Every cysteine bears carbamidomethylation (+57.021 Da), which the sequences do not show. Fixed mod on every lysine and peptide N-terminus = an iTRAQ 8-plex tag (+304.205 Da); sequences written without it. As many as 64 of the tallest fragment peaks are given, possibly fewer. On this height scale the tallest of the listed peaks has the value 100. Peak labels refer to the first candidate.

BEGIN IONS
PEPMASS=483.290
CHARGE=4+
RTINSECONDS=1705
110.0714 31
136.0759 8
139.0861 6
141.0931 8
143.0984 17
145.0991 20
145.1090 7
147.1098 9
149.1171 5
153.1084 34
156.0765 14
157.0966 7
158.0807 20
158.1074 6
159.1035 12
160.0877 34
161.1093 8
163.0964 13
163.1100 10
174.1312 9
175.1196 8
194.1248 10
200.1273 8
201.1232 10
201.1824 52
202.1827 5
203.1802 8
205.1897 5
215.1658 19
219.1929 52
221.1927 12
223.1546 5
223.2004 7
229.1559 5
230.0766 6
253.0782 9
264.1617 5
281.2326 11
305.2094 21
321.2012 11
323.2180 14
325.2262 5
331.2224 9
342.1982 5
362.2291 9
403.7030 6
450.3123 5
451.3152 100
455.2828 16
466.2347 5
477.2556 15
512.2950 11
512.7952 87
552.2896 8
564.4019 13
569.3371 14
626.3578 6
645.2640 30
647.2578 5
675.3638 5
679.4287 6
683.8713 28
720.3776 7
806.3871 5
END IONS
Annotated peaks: 305.2094 is whole tag; 362.2291 is b1; 451.3152 is y1; 455.2828 is b3^2+; 477.2556 is b2; 512.7952 is b4^2+; 564.4019 is y2; 569.3371 is b5^2+; 626.3578 is b6^2+; 675.3638 is b7-NH3^2+; 679.4287 is y3; 683.8713 is b7^2+
First choice: GDKDLNDLK (0.99)
Calculated mass: 1929.1299 Da
Matched intensity: 33%
Backbone bonds with an ion: 8 of 8
Observed mass: 1929.131 Da
Order taken from the database: none

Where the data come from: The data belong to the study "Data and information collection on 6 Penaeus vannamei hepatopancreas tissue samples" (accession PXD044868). Organism(s): Penaeus vannamei. Shrimp (Penaeus vannamei) were injected with dsRNA against interferon regulatory factor (PvIRF) or control EGFP dsRNA, then infected with white spot syndrome virus 12 h later. Hepatopancreas was collected 12 h after infection, pooled into three subgroups per group, and profiled by iTRAQ quantitative proteomics. Sample conditions: material: hepatopancreas; treatment: white spot syndrome virus infection; time: 12 h post infection. Enzymatic digestion was performed using trypsin. Instrument | Q Exactive HF.